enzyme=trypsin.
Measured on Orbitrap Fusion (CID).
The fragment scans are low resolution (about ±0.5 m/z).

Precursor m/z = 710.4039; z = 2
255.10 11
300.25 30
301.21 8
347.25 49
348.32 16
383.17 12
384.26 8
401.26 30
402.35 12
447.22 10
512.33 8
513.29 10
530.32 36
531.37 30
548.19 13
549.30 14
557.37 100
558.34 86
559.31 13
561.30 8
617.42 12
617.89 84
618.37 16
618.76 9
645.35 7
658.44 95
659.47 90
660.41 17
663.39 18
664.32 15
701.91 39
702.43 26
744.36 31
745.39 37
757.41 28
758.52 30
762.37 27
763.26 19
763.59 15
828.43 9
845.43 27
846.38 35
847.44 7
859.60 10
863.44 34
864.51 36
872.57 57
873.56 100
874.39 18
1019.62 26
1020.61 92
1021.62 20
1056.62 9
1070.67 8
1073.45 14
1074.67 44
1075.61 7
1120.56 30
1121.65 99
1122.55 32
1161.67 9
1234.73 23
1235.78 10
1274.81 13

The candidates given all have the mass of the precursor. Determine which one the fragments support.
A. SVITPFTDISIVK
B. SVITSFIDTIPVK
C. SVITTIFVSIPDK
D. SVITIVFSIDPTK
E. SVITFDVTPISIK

Option: E; peptide: SVITFDVTPISIK.

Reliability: very strong, 99%
Marked peaks: {"300.25": "b3", "347.25": "y3", "383.17": "b4-H2O", "401.26": "b4", "530.32": "b5-H2O", "548.19": "b5", "557.37": "y5", "561.30": "y10^2", "617.42": "y11^2", "645.35": "b6-H2O", "658.44": "y6", "663.39": "b6", "744.36": "b7-H2O", "757.41": "y7", "762.37": "b7", "845.43": "b8-H2O", "863.44": "b8", "872.57": "y8", "1019.62": "y9", "1120.56": "y10"}